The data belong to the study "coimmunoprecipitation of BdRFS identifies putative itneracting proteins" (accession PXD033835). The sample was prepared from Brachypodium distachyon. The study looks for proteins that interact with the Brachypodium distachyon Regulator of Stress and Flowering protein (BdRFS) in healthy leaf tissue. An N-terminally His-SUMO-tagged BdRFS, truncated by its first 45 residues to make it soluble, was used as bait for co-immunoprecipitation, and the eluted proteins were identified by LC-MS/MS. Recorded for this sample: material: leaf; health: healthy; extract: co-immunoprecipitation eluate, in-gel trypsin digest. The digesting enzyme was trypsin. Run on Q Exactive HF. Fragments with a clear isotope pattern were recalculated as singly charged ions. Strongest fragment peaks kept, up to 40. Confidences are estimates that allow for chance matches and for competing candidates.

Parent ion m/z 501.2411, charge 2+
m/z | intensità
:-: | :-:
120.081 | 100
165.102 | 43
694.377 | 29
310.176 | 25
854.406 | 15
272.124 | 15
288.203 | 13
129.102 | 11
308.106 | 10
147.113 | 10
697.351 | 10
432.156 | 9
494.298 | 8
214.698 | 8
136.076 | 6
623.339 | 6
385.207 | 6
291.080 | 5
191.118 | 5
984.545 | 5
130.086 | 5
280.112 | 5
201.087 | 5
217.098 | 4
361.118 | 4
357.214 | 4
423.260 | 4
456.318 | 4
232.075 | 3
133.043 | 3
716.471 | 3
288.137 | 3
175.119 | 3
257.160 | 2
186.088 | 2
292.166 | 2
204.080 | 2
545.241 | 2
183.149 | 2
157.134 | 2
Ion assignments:
147.113 y1
310.176 y2
423.260 y3
494.298 y4
623.339 y5
694.377 y6
854.406 y7
308.106 b2
129.102 y1-H2O
130.086 y1-NH3
292.166 y2-H2O
280.112 a2
201.087 int AE
204.080 int C(cam)A-CO
232.075 int C(cam)A
272.124 int AEA
361.118 int C(cam)AE
385.207 int AEAI
432.156 int C(cam)AEA
120.081 imm(F)
133.043 imm(C(cam))
136.076 imm(Y)
Likeliest peptide: FC(cam)AEAIYK
How sure: 0.99
Alternatives: none
Mods: carbamidomethylation on C2; Calculated monoisotopic mass: 1000.4688 Da